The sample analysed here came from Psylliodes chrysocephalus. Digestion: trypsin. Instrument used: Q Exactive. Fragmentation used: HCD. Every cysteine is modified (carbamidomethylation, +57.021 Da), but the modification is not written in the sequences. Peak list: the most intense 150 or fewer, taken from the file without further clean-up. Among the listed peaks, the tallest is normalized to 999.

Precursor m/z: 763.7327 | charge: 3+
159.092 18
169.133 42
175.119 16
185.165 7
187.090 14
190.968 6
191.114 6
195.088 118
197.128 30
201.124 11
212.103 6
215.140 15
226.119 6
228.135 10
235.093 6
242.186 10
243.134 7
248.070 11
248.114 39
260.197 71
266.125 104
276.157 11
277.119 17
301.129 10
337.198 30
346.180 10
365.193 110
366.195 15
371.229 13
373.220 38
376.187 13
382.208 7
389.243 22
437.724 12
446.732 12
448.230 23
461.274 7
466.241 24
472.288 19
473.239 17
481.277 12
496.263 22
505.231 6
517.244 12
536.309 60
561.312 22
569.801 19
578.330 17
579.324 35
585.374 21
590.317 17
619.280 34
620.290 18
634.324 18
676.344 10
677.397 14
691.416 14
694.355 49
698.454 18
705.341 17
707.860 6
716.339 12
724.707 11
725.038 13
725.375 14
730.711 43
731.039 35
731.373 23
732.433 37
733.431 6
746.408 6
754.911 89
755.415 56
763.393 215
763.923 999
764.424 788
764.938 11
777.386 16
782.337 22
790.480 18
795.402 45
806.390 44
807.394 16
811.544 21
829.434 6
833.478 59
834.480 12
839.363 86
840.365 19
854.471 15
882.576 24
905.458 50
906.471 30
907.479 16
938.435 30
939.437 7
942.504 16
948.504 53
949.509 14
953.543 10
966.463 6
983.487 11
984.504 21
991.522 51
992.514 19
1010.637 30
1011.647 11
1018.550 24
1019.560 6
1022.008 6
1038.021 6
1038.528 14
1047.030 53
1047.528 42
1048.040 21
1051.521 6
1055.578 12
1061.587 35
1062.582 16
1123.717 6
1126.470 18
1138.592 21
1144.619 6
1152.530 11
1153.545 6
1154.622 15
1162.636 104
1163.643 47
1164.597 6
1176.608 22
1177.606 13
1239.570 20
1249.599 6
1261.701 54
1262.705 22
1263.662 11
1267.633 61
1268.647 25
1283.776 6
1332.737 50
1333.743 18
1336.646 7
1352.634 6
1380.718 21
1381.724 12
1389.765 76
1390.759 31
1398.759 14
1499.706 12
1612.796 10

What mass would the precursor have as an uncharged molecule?
Subtract 1.00728 from the m/z and multiply the result by 3: 2288.176 Da.

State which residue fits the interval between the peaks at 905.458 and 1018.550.
The distance between the peaks is 113.092, which fits the residue mass of leucine or isoleucine (L/I), 113.084.

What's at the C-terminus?
K = lysine.

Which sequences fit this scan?
VPPNGLVIYCGTIVTDEGKEK (99%)

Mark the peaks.
169.133: a2, 197.128: b2, 276.157: y2, 461.274: y4, 561.312: b6-NH3, 578.330: b6, 590.317: y5, 677.397: b7, 705.341: y6, 730.711: y20³⁺, 790.480: b8, 806.390: y7, 807.394: y7 iso1, 905.458: y8, 953.543: b9, 1018.550: y9, 1019.560: y9 iso1, 1038.021: y19-H2O²⁺, 1038.528: y19-NH3²⁺, 1047.030: y19²⁺, 1047.528: y19²⁺ iso1, 1176.608: y11, 1177.606: y11 iso1, 1336.646: y12, 1499.706: y13, 1612.796: y14